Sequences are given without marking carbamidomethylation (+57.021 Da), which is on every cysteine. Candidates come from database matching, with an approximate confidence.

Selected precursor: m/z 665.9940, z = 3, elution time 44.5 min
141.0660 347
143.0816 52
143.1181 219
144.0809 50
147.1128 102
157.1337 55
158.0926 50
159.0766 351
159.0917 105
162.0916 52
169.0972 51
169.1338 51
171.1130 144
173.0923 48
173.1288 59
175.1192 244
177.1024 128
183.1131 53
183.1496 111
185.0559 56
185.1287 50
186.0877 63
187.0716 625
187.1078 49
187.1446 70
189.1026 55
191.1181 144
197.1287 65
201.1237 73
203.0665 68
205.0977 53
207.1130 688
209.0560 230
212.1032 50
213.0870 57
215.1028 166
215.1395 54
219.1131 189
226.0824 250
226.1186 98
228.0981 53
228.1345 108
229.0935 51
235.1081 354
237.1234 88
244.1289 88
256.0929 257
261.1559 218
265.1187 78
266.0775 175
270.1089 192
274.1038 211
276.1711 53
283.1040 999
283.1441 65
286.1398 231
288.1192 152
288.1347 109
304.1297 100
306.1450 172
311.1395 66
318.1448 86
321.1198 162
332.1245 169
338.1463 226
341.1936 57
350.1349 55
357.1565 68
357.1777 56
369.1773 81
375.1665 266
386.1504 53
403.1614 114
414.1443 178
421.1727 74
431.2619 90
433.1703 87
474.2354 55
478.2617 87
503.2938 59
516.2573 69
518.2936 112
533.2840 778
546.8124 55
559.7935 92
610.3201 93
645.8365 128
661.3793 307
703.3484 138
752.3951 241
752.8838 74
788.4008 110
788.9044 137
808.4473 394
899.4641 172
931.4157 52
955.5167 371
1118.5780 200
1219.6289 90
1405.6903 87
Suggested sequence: ADSFAVDATYFFKPNFR
Certainty: secure
Also possible: n/a
PTMs: none | Mass error: +3.8 ppm | Intensity explained: 42% | Cleavages seen: 13 of 16 | Taxon: Vibrio anguillarum
Interpreted peaks: 533.2840 -> y4+, 187.0716 -> b2+, 808.4473 -> y6+, 955.5167 -> y7+, 159.0766 -> a2+, 661.3793 -> y5+, 256.0929 -> b3-H2O+, 175.1192 -> y1+, 286.1398 -> internal AVD, 274.1038 -> b3+, 1118.5780 -> y8+, 270.1089 -> internal DAT-H2O, 306.1450 -> internal SFA, 332.1245 -> internal DSF-H2O, 288.1192 -> internal DAT, 703.3484 -> y11++, 788.9044 -> y13++ isotope, 645.8365 -> y10++, 403.1614 -> b4-H2O+, 788.4008 -> y13++, 288.1347 -> internal SFA-H2O, 610.3201 -> y9++, 559.7935 -> y8++, 1219.6289 -> y9+, 478.2617 -> y7++, 1405.6903 -> y11+, 421.1727 -> b4+, 752.8838 -> y12++, 516.2573 -> y4-NH3+, 357.1777 -> internal AVDA, 350.1349 -> internal DSF, 158.0926 -> y1-NH3+

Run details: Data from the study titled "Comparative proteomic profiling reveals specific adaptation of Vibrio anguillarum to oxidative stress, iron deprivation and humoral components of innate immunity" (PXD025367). Organism: Vibrio anguillarum. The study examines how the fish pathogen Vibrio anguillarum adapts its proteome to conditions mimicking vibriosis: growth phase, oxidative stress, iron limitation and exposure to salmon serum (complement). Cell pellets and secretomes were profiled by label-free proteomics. Digested with trypsin. Mass spectrometer Q Exactive, fragmentation HCD.